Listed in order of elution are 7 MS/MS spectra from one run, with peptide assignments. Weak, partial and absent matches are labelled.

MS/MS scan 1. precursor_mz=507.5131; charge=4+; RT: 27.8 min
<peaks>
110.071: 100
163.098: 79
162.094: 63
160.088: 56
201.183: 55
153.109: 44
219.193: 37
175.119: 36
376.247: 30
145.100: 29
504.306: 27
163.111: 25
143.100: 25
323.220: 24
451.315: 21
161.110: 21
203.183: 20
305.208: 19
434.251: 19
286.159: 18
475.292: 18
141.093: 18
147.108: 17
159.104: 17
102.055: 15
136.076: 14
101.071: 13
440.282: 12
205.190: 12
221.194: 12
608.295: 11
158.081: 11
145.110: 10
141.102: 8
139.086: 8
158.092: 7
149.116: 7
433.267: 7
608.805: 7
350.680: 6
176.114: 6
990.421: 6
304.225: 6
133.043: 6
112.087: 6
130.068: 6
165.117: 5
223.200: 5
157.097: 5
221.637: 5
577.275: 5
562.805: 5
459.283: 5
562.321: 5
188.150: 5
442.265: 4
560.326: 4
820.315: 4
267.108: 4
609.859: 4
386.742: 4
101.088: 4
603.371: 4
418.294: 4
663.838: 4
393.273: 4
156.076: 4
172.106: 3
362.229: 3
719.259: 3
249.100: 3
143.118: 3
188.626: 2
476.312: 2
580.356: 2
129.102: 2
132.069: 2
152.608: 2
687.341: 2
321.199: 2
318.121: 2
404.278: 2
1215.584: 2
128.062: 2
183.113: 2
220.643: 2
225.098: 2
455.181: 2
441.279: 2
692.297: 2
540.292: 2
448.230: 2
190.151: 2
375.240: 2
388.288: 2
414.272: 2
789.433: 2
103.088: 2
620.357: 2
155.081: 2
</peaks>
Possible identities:
1) [iTRAQ8plex]-EHEAMK[iTRAQ8plex]DELC[Carbamidomethyl]R isolated at M+1, 0.95
Mods: an iTRAQ 8-plex tag on the N-terminus, an iTRAQ 8-plex tag on K6 and carbamidomethylation on C10
Peak annotations:
E immonium	102.055
H immonium	110.071
R-17 immonium	112.087
C(cam) immonium	133.043
y1-17	158.092
y1	175.119
b2^2+	286.159
cleaved tag	305.208
y2-17	318.121
b3^2+	350.680
b1	434.251
y3	448.230
y6^2+	562.805
y4	577.275
y8^2+	663.838
y5	692.297

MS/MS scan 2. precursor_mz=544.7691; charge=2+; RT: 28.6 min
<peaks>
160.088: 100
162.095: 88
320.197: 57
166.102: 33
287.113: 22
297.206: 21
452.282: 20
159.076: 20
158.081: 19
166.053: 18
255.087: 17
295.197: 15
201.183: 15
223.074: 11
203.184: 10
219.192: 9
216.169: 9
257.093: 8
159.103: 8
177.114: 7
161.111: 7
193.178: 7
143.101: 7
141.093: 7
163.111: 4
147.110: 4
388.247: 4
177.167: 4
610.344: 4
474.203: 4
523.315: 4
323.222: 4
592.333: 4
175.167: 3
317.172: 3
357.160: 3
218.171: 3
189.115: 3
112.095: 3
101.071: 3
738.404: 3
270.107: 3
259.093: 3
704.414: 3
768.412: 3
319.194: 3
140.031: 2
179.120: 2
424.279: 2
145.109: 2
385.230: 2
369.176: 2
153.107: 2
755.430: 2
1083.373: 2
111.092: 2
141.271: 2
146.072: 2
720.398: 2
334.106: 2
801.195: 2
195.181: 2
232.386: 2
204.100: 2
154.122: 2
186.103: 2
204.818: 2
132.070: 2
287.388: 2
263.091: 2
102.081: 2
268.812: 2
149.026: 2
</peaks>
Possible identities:
1) [iTRAQ8plex]-FASQQGM[Oxidation], 0.80
Peak annotations:
Q immonium	101.071
y2-64	159.076
y1	166.053
y2	223.074
y3-17	334.106
a1	424.279
b1	452.282
b2	523.315
b3-18	592.333
b3	610.344
b4-18	720.398
b4	738.404

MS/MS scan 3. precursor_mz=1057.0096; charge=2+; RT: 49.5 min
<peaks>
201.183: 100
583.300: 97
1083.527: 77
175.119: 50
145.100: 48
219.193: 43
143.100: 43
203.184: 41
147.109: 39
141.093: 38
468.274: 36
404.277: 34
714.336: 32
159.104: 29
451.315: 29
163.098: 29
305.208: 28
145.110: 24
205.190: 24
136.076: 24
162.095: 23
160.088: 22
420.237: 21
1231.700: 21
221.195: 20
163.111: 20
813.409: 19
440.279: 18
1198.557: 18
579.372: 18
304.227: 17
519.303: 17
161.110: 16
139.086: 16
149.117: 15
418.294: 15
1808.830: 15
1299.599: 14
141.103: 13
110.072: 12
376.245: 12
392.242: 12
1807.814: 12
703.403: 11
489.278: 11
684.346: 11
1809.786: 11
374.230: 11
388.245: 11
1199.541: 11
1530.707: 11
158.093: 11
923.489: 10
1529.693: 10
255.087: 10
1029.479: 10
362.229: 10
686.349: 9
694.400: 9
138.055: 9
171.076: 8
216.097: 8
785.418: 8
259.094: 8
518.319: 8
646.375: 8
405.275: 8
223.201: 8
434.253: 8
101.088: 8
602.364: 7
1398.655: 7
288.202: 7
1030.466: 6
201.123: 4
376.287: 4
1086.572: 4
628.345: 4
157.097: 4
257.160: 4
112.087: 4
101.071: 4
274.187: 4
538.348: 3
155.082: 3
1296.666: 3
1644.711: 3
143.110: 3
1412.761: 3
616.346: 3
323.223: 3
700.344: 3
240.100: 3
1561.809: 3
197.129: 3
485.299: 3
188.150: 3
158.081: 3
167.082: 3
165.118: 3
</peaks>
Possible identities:
1) [iTRAQ8plex]-YDMVTDC[Carbamidomethyl]GYTISQVR isolated at M+1, 0.99
Mods: an iTRAQ 8-plex tag on the N-terminus and carbamidomethylation on C7
Peak annotations:
Q immonium	101.071
R-17 immonium	112.087
Y immonium	136.076
y1-17	158.093
y1	175.119
y2-17	257.160
y2	274.187
a1	440.279
b1	468.274
y4	489.278
b2	583.300
y5	602.364
a3	686.349
y6	703.403
b3	714.336
a4	785.418
b4	813.409
y8	923.489
b6	1029.479
y9	1083.527
y10	1198.557
y11	1299.599
y12	1398.655
y13	1529.693
y13 isotope	1530.707
y14	1644.711

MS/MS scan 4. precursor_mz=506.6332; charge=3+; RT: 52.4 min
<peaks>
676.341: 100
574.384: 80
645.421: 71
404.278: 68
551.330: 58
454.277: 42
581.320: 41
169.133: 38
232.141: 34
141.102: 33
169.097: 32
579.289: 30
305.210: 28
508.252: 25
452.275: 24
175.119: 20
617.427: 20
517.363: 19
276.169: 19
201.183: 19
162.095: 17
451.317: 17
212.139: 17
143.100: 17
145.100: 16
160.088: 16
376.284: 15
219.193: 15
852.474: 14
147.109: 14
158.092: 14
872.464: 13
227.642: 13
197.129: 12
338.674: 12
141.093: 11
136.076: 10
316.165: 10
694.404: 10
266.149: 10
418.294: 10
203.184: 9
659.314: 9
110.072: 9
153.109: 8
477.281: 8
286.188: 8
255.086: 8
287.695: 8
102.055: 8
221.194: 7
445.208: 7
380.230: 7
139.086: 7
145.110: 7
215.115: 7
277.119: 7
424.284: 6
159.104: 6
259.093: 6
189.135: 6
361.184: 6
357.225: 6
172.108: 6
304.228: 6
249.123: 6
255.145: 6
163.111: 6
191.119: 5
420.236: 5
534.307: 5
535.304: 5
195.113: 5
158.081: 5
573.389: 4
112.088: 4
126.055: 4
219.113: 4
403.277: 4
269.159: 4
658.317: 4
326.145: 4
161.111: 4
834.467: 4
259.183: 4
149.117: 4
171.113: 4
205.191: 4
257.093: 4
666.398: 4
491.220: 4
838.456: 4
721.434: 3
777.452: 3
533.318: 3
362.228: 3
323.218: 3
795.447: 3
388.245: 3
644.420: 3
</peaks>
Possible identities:
1) [iTRAQ8plex]-VLGAPVPAFEGR isolated at M+1, 0.99
Mods: an iTRAQ 8-plex tag on the N-terminus
Peak annotations:
E immonium	102.055
R-17 immonium	112.088
y1-17	158.092
y1	175.119
y2-17	215.115
y2	232.141
int PAF	316.165
y6^2+	338.674
y3	361.184
a1	376.284
b1	404.278
int PAFE	445.208
y4-17	491.220
y4	508.252
b2	517.363
b3	574.384
y5	579.289
a4	617.427
b4	645.421
y6-17	659.314
y6	676.341
y8	872.464

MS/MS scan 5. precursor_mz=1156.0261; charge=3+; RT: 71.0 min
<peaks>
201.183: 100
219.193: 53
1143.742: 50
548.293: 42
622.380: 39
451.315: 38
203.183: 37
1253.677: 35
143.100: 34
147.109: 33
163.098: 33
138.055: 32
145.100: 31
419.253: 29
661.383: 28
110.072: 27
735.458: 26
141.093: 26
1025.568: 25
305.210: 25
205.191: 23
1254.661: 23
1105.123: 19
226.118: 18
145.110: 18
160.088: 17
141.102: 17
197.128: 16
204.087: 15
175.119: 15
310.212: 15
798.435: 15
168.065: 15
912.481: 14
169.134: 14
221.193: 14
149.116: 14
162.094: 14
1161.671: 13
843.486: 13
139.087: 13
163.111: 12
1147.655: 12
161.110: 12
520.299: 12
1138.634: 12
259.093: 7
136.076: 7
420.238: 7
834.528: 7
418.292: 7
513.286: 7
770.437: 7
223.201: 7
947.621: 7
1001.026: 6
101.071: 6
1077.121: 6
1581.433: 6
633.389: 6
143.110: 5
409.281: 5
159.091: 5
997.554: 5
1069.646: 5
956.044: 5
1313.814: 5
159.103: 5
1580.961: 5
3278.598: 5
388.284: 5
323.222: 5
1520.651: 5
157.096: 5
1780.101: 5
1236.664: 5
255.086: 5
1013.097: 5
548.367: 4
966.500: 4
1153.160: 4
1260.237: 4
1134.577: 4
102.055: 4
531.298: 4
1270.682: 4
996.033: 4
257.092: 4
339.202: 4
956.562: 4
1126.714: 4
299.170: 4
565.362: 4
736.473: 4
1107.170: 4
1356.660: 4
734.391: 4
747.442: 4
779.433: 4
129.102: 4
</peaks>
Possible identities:
1) [iTRAQ8plex]-NELHNLLDK[iTRAQ8plex]PQLQGIPVLVLGNK[iTRAQ8plex] isolated at M+1, 0.99
Mods: an iTRAQ 8-plex tag on the N-terminus, an iTRAQ 8-plex tag on K9 and an iTRAQ 8-plex tag on K23
Peak annotations:
Q immonium	101.071
E immonium	102.055
H immonium	110.072
int LQG	299.170
cleaved tag	305.210
int IPV	310.212
int PQL	339.202
int PVLV	409.281
b1	419.253
y1	451.315
b6^2+	513.286
a2	520.299
b2	548.293
y2	565.362
y3	622.380
a3	633.389
b3	661.383
y4	735.458
b4	798.435
y5	834.528
b9^2+	843.486
b5	912.481
y6	947.621
b11^2+	956.044
b6	1025.568
b14^2+	1105.123
y8-17	1126.714
b7	1138.634
y8	1143.742
b15-17^2+	1153.160
b15^2+	1161.671
b8-17	1236.664
b8	1253.677
y14	1780.101

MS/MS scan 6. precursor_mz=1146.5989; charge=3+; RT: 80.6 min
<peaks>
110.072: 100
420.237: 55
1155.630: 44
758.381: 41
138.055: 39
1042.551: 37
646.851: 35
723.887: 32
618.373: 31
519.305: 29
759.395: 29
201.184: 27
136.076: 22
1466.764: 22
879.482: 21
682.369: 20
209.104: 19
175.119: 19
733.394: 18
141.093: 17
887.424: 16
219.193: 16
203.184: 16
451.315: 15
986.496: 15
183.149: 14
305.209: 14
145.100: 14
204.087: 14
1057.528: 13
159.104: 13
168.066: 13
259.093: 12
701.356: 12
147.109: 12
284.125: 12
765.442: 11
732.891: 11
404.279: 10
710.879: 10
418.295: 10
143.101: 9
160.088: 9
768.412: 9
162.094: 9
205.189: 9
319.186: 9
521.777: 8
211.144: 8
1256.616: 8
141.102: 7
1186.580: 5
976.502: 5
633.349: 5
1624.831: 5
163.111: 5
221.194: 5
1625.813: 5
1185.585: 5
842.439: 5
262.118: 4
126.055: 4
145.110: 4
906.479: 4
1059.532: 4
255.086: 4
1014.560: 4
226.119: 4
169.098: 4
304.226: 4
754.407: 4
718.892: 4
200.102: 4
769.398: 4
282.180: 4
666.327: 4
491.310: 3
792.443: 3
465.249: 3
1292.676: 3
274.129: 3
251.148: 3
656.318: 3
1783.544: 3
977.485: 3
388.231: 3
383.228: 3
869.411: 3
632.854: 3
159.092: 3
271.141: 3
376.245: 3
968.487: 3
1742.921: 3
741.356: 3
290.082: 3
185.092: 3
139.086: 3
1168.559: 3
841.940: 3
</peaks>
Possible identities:
1) [iTRAQ8plex]-DVVFNYLHATAFQGTPLAQAVEGPSENVR isolated at M+3, 0.95
Mods: an iTRAQ 8-plex tag on the N-terminus
Peak annotations:
H immonium	110.072
Y immonium	136.076
y1	175.119
int PL-28	183.149
int PS	185.092
int AQ	200.102
int HA	209.104
int PL	211.144
int LH	251.148
int FN	262.118
int AQA	271.141
int PLA	282.180
int EGP	284.125
int TPLA	383.228
y3	388.231
b1	420.237
a2	491.310
b2	519.305
b3	618.373
b8^2+	646.851
b9^2+	682.369
y6	701.356
b10-18^2+	723.887
b10^2+	732.891
b10^2+ isotope	733.394
y7-17	741.356
y7	758.381
b11-18^2+	759.395
b4	765.442
b11^2+	768.412
b12^2+	841.940
b12^2+ isotope	842.439
y8-18	869.411
b5	879.482
y8	887.424
y9-18	968.487
b15-17^2+	976.502
y19-17^2+	977.485
y9	986.496
a6	1014.560
b6	1042.551
y10	1057.528
b7	1155.630
y11-17	1168.559
y11	1185.585
y11 isotope	1186.580
y12	1256.616
b8	1292.676
y14	1466.764
y16	1624.831

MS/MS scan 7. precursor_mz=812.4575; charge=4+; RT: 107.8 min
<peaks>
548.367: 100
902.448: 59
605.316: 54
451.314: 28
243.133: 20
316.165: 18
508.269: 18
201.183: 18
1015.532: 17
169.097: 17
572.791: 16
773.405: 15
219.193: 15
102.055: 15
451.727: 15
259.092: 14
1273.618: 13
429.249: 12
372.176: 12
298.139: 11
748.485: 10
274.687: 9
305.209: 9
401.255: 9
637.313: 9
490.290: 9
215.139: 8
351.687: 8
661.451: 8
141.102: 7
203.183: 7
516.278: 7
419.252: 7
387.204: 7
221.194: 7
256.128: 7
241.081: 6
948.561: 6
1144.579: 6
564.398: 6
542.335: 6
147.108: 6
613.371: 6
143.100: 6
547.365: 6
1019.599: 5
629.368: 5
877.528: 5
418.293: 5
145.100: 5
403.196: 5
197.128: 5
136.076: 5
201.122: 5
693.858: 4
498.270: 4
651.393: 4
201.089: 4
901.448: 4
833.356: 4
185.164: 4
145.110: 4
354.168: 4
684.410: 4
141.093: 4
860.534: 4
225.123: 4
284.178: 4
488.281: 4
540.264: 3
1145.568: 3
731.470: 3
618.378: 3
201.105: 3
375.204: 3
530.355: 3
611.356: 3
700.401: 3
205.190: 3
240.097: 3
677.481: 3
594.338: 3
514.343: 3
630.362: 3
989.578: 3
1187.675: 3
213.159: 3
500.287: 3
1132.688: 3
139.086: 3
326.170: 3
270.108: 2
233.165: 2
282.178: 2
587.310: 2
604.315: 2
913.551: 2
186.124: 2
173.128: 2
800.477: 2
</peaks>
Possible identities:
1) [iTRAQ8plex]-NADPAELEQ[Deamidated]IVLSPAFILAAESLPK[iTRAQ8plex] isolated at M+1, 0.90
Mods: an iTRAQ 8-plex tag on the N-terminus, deamidation on Q9 and an iTRAQ 8-plex tag on K25
Peak annotations:
E immonium	102.055
int PA-28	141.102
int PA	169.097
int LS-28	173.128
int IV-28	185.164
int LS	201.122
int IV	213.159
int EL-28	215.139
int EL-18	225.123
int EQ[Deamidated]-18	241.081
int EL	243.133
int SPA	256.128
int EQ[Deamidated]	259.092
y2^2+	274.687
int PAE	298.139
cleaved tag	305.209
int PAF	316.165
int ELE	372.176
int SPAF	403.196
b1	419.252
int PAFI	429.249
y1	451.314
b2	490.290
y2-18	530.355
int PAELE	540.264
y2	548.367
b3-18	587.310
b3	605.316
int PAFILA	613.371
y3	661.451
y4	748.485
b5	773.405
y5	877.528
b6	902.448
y6	948.561
b7	1015.532
y7	1019.599
y8	1132.688
b8	1144.579
b9	1273.618

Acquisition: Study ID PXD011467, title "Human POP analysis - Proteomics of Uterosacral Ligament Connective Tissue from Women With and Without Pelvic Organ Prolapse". Taxon: Homo sapiens. The sample: material: uterosacral ligament connective tissue. Digestion protease: trypsin. The experiment used Q Exactive as its mass spectrometer.